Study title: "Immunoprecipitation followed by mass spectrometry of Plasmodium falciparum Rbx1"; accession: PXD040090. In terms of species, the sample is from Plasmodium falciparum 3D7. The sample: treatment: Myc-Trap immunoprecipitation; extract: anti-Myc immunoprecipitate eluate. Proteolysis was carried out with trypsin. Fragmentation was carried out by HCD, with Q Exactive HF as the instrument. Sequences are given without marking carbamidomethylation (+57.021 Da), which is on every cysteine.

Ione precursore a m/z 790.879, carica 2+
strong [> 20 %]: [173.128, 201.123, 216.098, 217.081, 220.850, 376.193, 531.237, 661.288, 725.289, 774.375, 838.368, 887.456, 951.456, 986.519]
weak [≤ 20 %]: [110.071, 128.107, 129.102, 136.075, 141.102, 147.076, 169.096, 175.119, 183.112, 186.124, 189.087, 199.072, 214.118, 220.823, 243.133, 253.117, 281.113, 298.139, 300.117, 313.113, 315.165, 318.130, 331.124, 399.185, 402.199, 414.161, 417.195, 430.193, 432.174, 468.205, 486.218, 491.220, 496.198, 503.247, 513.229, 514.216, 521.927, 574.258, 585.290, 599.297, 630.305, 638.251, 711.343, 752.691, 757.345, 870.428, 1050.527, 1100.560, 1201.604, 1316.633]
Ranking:
1) VTDTNVILSM(+15.99)DNSR (prob. 99%)
Modified residues: oxidation on M10
Matched intensity: 67%
Observed mass: 1579.743 Da
Specificity: one end was not made by the enzyme
Order not fixed by the main ion series: V1-T2, D3-T4, N12-S13
Interpreted peaks: 175.119 y1, 376.193 y3, 491.220 y4, 638.251 y5, 725.289 y6, 838.368 y7, 951.456 y8, 1050.527 y9, 201.123 b2, 417.195 b4, 531.237 b5, 630.305 b6, 574.258 y5-CH4SO, 661.288 y6-CH4SO, 774.375 y7-CH4SO, 887.456 y8-CH4SO, 986.519 y9-CH4SO, 1100.560 y10-CH4SO, 1316.633 y12-CH4SO, 183.112 b2-H2O, 298.139 b3-H2O, 399.185 b4-H2O, 513.229 b5-H2O, 514.216 b5-NH3, 173.128 a2, 503.247 a5, 300.117 int. TDT-H2O, 313.113 int. DTN-H2O, 315.165 int. TNV, 318.130 int. TDT, 331.124 int. DTN, 430.193 int. DTNV, 432.174 int. TDTN